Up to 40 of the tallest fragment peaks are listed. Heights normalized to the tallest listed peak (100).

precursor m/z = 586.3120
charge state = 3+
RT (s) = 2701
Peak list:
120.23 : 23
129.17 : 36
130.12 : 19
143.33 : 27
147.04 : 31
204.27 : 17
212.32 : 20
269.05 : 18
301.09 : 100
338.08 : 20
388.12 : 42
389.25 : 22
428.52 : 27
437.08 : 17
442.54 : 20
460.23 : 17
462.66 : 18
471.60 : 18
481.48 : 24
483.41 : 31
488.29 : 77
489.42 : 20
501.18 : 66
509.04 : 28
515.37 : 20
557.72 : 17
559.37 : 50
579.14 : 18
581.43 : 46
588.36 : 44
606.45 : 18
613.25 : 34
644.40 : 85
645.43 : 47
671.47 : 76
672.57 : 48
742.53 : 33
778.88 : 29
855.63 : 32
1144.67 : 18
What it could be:
1) RTMVVGPNC[+57.0215]AGIISPGK | 0.99
Modifications: carbamidomethylation on C9; Formula: C74H129N23O22S2; Theoretical neutral mass: 1755.9124 Da; Mass error: +1.0 ppm; Share of listed intensity explained: 55%; Backbone bonds with an ion: 11 of 16; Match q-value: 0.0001; Source protein: Succinate--CoA ligase [ADP-forming] subunit alpha (mtkB, A0A1S1P988); Position in protein: 120-136
Peak annotations: a1 or y1-H2O at 129.17, y1 at 147.04, y2 at 204.27, y3 at 301.09, y4 at 388.12, b8^2 at 428.52, a4 at 460.23, b4 at 488.29, b4 M+1 at 489.42, y5 at 501.18, y10^2 at 509.04, y11^2 at 557.72, b6 at 644.40, b6 M+1 at 645.43, y7 at 671.47, y8 at 742.53, b8 at 855.63

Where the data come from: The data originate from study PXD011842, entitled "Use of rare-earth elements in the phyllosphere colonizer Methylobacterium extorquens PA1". The sample material stems from Methylorubrum extorquens PA1. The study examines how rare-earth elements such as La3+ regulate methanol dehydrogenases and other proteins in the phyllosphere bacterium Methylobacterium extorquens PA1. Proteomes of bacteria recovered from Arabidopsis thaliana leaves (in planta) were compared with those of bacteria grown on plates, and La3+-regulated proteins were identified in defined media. Sample conditions: strain: PA1; material: bacterial cells; setting: in planta (Arabidopsis thaliana phyllosphere). Cleaved with trypsin. The mass spectrometer used was Orbitrap Fusion, with HCD as the fragmentation method. The fragment scans are low resolution (about ±0.5 m/z).